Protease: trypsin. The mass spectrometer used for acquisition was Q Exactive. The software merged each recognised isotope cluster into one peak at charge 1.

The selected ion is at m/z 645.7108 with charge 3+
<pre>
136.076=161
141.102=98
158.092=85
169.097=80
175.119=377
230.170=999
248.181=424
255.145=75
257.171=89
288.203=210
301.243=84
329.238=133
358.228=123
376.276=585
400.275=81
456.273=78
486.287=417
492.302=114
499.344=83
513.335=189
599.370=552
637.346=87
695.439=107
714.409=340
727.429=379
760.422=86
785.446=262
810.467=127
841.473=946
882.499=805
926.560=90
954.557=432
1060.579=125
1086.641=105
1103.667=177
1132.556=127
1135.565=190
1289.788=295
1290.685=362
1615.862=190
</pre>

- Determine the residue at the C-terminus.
  K = lysine.

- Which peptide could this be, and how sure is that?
  #1 [+229.1629]-QQLQNLVPAGGSHK[+229.1629]	99%

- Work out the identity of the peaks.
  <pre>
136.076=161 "n/a"
141.102=98 "internal-PA-CO"
158.092=85 "n/a"
169.097=80 "internal-PA"
175.119=377 "n/a"
230.170=999 "tag ion"
248.181=424 "n/a"
255.145=75 "n/a"
257.171=89 "y2 2+"
288.203=210 "n/a"
301.243=84 "n/a"
329.238=133 "n/a"
358.228=123 "b1"
376.276=585 "y1"
400.275=81 "n/a"
456.273=78 "n/a"
486.287=417 "b2"
492.302=114 "n/a"
499.344=83 "n/a"
513.335=189 "y2"
599.370=552 "b3"
637.346=87 "n/a"
695.439=107 "n/a"
714.409=340 "y5"
727.429=379 "b4"
760.422=86 "n/a"
785.446=262 "y6"
810.467=127 "n/a"
841.473=946 "b5"
882.499=805 "y7"
926.560=90 "a6"
954.557=432 "b6"
1060.579=125 "n/a"
1086.641=105 "n/a"
1103.667=177 "n/a"
1132.556=127 "n/a"
1135.565=190 "n/a"
1289.788=295 "n/a"
1290.685=362 "n/a"
1615.862=190 "n/a"
</pre>

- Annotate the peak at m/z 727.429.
  The identity of the m/z 727.429 peak is b4: the first 4 residues (QQLQ), charge 1+.

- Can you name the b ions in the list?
  b1, b2, b3, b4, b5 and b6.